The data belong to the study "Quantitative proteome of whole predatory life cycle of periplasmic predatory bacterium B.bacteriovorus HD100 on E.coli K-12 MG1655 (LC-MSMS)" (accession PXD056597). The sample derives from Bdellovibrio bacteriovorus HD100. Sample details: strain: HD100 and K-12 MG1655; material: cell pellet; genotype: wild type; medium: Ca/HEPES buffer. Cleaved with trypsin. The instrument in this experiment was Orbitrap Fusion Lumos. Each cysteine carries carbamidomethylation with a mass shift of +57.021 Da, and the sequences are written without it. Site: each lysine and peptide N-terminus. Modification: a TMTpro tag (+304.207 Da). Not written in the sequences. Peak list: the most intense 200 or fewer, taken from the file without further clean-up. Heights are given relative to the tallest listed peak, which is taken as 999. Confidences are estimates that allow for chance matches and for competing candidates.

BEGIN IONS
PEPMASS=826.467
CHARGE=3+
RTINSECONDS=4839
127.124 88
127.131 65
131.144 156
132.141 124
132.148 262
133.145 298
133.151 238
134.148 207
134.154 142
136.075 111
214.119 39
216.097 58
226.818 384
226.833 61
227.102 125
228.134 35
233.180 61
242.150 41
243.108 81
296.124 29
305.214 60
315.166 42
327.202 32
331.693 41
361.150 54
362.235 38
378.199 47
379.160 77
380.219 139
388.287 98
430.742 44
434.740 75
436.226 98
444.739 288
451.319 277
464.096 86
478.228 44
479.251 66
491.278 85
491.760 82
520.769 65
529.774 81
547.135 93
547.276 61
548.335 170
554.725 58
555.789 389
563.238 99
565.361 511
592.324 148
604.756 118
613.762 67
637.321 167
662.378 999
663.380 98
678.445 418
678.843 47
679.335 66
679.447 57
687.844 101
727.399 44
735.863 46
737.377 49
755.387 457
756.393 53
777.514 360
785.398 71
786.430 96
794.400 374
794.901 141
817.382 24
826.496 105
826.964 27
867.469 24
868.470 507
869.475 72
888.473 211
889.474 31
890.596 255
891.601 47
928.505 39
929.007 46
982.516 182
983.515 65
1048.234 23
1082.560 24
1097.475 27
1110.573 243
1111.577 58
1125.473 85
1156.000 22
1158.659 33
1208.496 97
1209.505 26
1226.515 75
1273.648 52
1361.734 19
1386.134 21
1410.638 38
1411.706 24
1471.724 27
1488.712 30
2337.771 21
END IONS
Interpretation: GETYLNQYTNVIVINK, 0.99
Share of listed intensity explained: 49% | Backbone bonds with an ion: 13 of 15 | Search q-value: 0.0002 | Neutral mass: 2476.379 Da | Residues the ladder does not order: Y8-N10
Assignments:
mz,ion
127.124,reporter
127.131,reporter
131.144,reporter
132.141,reporter
132.148,reporter
133.145,reporter
133.151,reporter
134.148,reporter
134.154,reporter
136.075,immonium Y
305.214,tag ion
315.166,int. TNV
327.202,int. NVI
361.150,int. YTN-H2O
362.235,b1
378.199,int. TYL
379.160,int. YTN
451.319,y1
478.228,int. YTNV
491.278,b2
548.335,y2-NH3
565.361,y2
592.324,b3
678.445,y3
679.447,y3 iso1
737.377,b4-H2O
755.387,b4
756.393,b4 iso1
777.514,y4
868.470,b5
869.475,b5 iso1
890.596,y5
891.601,y5 iso1
982.516,b6
983.515,b6 iso1
1110.573,b7
1111.577,b7 iso1
1488.712,b10